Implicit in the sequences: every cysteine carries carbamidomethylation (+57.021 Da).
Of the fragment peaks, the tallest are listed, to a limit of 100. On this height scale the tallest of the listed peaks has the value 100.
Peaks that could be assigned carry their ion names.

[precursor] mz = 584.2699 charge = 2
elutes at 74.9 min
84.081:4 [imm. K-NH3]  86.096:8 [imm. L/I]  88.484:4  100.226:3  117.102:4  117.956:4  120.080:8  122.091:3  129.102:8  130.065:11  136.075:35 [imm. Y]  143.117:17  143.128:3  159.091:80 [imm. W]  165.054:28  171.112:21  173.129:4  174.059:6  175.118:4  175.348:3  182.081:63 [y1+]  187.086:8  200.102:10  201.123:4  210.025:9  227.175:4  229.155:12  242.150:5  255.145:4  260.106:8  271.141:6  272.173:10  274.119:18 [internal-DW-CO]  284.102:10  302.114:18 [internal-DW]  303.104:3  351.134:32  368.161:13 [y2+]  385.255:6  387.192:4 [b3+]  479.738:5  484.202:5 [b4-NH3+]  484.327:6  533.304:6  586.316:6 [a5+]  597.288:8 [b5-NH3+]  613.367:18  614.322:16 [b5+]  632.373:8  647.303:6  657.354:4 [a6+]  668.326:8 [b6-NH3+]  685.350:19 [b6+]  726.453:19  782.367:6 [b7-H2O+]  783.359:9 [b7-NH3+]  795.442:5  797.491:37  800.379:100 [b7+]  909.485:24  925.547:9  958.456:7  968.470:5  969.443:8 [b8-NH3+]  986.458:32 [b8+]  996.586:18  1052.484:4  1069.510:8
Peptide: KEENLADWY - near certain, 99%
Mods: none
Calculated mass: 1166.5244 Da
Precursor error: +0.7 ppm
Matched intensity: 51%
Backbone bonds with an ion: 5 of 8
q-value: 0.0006
Source protein: Bifunctional glutamate/proline--tRNA ligase (EPRS1, P07814)
Location: 1020-1028
Taxon: Homo sapiens
Precursor neutral mass: 1166.525 Da
Residues the ladder does not order: K1-E3, N4-L5

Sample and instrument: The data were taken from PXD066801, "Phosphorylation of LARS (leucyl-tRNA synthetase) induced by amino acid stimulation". The material is from Homo sapiens. Sample details: strain: HEK293T; material: cells; genotype: overexpression of FLAG-tagged LARS; extract: anti-FLAG affinity purification, in-gel digest of LARS band. The proteins had been digested by trypsin. MS used: Orbitrap Eclipse.